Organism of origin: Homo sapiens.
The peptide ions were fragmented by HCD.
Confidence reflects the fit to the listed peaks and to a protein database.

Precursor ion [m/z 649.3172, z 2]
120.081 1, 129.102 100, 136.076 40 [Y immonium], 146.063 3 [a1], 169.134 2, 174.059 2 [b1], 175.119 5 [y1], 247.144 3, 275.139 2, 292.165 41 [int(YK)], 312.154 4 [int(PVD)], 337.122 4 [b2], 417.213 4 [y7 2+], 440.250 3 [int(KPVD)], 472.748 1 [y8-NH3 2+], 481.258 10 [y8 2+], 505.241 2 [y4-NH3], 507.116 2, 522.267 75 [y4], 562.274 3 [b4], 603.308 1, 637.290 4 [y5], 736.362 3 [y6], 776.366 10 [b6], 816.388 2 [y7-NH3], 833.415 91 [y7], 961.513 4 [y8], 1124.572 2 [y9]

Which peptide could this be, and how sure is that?
[+42.0106]-MYKPVDPYSR
Conf.: confident

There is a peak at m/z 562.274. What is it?
m/z: 562.274 | Ion: b4 | Description: the first 4 residues (MYKP), charge 1+

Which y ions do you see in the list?
y1, y4, y5, y6, y7, y8 and y9.